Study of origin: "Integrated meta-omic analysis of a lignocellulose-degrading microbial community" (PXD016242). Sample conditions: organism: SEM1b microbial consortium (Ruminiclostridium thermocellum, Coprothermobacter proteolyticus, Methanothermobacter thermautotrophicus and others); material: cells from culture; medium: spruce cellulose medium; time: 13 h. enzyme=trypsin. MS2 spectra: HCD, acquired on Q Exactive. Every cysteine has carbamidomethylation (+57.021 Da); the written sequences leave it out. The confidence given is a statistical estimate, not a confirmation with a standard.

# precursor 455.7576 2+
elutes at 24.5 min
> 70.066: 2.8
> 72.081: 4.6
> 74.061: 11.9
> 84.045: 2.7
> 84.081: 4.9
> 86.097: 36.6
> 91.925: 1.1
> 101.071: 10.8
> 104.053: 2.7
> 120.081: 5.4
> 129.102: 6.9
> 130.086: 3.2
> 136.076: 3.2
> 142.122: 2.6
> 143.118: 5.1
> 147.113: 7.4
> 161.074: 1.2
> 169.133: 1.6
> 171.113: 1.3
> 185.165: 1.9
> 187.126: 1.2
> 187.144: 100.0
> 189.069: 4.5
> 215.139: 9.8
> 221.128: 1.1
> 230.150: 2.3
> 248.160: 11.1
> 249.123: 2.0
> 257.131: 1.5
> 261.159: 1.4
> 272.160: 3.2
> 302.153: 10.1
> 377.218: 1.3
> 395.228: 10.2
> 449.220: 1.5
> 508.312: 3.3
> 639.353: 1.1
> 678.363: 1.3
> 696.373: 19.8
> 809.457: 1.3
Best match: TLGMIFTK, very high, 99%
Modifications: none
Elemental formula: C42H71N9O11S
Calculated mass: 909.4994 Da
Precursor mass error: +1.4 ppm
Share of listed intensity explained: 89%
Cleavages seen: 7 of 7
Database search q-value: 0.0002
Source protein: Ornithine carbamoyltransferase (Cthe_1869, A3DGL1)
Precursor neutral mass: 909.501 Da
Fragment assignments:
187.144: a2
86.097: imm L/I
696.373: y6
74.061: a1
248.160: y2
395.228: y3
302.153: internal-LGM
215.139: b2
147.113: y1
129.102: y1-H2O
120.081: imm F
143.118: internal-LG-CO
84.081: imm K-NH3
189.069: internal-GM
508.312: y4
272.160: b3
130.086: y1-NH3
104.053: imm M
230.150: y2-H2O
249.123: internal-FT
449.220: internal-GMIF
261.159: internal-IF
809.457: y7
678.363: y6-H2O
377.218: y3-H2O
171.113: internal-LG
161.074: internal-GM-CO
639.353: y5
221.128: internal-FT-CO